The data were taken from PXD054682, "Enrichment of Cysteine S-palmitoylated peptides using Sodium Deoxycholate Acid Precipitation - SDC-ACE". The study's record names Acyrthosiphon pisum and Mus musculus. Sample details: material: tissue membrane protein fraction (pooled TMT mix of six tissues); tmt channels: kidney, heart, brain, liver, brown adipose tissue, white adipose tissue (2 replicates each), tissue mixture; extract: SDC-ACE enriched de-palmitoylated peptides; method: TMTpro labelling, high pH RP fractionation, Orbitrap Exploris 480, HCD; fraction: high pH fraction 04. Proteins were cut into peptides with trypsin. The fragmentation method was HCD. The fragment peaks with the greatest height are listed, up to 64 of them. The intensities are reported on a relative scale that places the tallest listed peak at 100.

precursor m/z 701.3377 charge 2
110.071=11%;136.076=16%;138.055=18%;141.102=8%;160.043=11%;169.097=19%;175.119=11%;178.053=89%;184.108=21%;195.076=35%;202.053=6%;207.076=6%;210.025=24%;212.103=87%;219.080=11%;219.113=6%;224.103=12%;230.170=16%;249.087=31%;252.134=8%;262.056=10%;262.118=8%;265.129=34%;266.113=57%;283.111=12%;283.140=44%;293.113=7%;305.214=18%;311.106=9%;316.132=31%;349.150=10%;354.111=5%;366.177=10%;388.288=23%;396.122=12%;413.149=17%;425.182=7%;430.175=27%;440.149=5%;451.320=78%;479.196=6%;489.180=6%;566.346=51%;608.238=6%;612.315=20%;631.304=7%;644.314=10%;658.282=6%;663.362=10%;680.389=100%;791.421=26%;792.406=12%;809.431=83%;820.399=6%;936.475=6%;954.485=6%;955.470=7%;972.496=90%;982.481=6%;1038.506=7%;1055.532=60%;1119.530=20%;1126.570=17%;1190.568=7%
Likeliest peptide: NPAM[Oxidation]YENDK[TMTpro]
Confidence: firm, 99%
PTMs: oxidation on M4 and a TMTpro tag on K9
Intensity explained: 75%
Backbone bonds with an ion: 8 of 8
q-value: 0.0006
Source protein: Cytochrome b-c1 complex subunit 8 (Uqcrq, Q9CQ69)
Location: 74-82
Order taken from the database: none
Fragment assignments:
  680.389 y3
  972.496 y5
  212.103 b2
  809.431 y4
  451.320 y1
  1055.532 y6-64
  266.113 b3-17
  566.346 y2
  283.140 b3
  195.076 b2-17
  265.129 b3-18
  316.132 int(PAM[Oxidation])
  430.175 b4
  791.421 y4-18
  184.108 a2
  1119.530 y6
  612.315 y8-64^2
  169.097 int(PA)
  305.214 intact tag
  413.149 b4-17
  1126.570 y7-64
  136.076 Y immonium
  792.406 y4-17
  283.111 int(M[Oxidation]Y-28)
  219.080 int(AM[Oxidation])
  644.314 y8^2
  663.362 y3-17
  366.177 b4-64
  311.106 int(M[Oxidation]Y)
  141.102 int(PA-28)
  955.470 y5-17
  1190.568 y7
  293.113 int(YE)
  658.282 b6-64
  608.238 int(PAM[Oxidation]YE)
  954.485 y5-18
  479.196 int(PAM[Oxidation]Y)
  440.149 int(M[Oxidation]YE)